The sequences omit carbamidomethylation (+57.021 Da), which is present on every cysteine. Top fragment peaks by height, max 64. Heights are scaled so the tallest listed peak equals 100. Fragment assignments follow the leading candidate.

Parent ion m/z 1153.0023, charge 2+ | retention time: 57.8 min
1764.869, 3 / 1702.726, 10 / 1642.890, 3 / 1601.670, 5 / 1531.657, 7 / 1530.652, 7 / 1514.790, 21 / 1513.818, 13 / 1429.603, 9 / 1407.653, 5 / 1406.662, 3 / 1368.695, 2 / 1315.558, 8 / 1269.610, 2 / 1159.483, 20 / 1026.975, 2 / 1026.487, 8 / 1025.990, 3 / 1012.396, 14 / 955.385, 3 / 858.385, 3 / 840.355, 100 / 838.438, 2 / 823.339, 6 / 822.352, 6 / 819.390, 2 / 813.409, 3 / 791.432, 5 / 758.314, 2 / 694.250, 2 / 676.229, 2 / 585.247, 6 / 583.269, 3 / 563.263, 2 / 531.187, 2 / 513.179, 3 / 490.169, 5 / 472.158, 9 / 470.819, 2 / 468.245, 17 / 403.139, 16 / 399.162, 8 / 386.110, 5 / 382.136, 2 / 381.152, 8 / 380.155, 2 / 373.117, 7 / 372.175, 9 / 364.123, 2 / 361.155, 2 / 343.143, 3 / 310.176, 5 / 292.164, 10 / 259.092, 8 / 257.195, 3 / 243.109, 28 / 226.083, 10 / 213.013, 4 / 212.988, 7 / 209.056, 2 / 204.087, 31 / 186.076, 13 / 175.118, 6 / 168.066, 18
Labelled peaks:
  310.176 y2
  468.245 y4
  583.269 y5
  840.355 y7
  955.385 y8
  1012.396 y9
  1159.483 y10
  1315.558 y12
  1429.603 y13
  1530.652 y14
  1601.670 y15
  1702.726 y16
  243.109 b2
  403.139 b3
  490.169 b4
  292.164 y2-H2O
  822.352 y7-H2O
  226.083 b2-NH3
  386.110 b3-NH3
  472.158 b4-H2O
  585.247 b5-H2O
  758.314 b7-NH3
  858.385 b8-H2O
  343.143 int(CSI-H2O)
  361.155 int(CSI)
  373.117 int(DPC)
  531.187 int(PCDGT)
  694.250 int(PCDGTY)
  1531.657 y14 13C
Candidate: NQCSITATNGVFGDPCDGTYK
Chance of being right: 0.99
PTMs: only the fixed ones
Molecular formula: C95H145N27O36S2
Precursor mass error: +4.9 ppm
Share of listed intensity explained: 60%
From protein: SUEL-type lectin domain-containing protein (DPMN_096339, A0A9D4L9P8)
Taxon: Dreissena polymorpha
Order not shown by the fragments: N1-Q2, G10-V11, P15-C16, G18-T19, Y20-K21

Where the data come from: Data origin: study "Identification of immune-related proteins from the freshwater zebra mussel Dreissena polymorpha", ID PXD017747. The sample was sourced from Dreissena polymorpha. Digestion: trypsin. Analysis was carried out on Q Exactive HF.